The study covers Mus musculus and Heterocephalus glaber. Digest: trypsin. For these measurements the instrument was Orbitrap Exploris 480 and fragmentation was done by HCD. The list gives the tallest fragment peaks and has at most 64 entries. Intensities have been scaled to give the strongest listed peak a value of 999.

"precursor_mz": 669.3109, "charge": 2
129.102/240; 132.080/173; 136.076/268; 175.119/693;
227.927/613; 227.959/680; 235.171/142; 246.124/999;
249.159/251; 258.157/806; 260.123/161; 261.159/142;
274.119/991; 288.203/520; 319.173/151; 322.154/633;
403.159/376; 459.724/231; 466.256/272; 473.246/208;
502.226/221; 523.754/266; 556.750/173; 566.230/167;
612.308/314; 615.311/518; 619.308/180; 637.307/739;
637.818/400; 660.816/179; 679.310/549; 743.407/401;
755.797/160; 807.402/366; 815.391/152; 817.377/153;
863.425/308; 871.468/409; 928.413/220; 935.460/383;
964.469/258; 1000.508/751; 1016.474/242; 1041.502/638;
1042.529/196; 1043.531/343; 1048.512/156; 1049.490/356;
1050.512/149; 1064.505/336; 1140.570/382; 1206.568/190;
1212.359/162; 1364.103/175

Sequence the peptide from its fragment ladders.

From precursor m/z 669.3109 and charge 2+, the neutral mass comes to 1336.607 Da.

Starting from water plus a proton (19.018), the y series reads from the C-terminus:
y1 175.119: +156.101 = R
y2 322.154: +147.035 = M(+15.99)
y4 566.230: +244.076 = tentatively D + E, or M(+15.99) + P, order unknown
y5 679.310: +113.080 = L/I
y6 807.402: +128.092 = K
y7 935.460: +128.058 = Q
y8 1064.505: +129.045 = E
Last y ion to whole peptide (MH+): 273.11 = tentatively C(+57.02) + L/I, or S + W, order unknown

b-ion ladder, read starting at the N-terminus, from a single proton (1.007):
b2 274.119: +273.112 = tentatively C(+57.02) + L/I, or S + W, order unknown
b3 403.159: +129.040 = E
b? 1016.474: +613.315 = an unresolved gap
Interval from the last b ion to the full peptide (MH+ less H2O): 303.13 = tentatively M(+15.99) + R, order unknown

Together the steps give [gap 273.112]EQKL[gap 244.076]M[Oxidation]R, with each open stretch written as its mass. L = Leu or Ile.

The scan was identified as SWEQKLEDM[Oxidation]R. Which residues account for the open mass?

- SW: calculated 273.111, observed 273.112
- ED: calculated 244.070, observed 244.076
Calculated mass 1336.608 Da; observed 1336.607 Da.

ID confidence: 0.99
Interpreted peaks: 175.12 -> y1 | 246.12 -> a2 | 258.16 -> y2-CH4SO | 274.12 -> b2 | 322.15 -> y2 | 403.16 -> b3 | 459.72 -> y7-NH3++ | 502.23 -> y4-CH4SO | 523.75 -> y8-H2O++ | 566.23 -> y4 | 615.31 -> y5-CH4SO | 679.31 -> y5 | 743.41 -> y6-CH4SO | 807.40 -> y6 | 871.47 -> y7-CH4SO | 935.46 -> y7 | 1000.51 -> y8-CH4SO | 1016.47 -> b8 | 1064.51 -> y8
Looks chimeric with: TASLTSAASIDGSR (2+), giving 260.12 -> b3 | 319.17 -> y3 | 863.43 -> y9 | 964.47 -> y10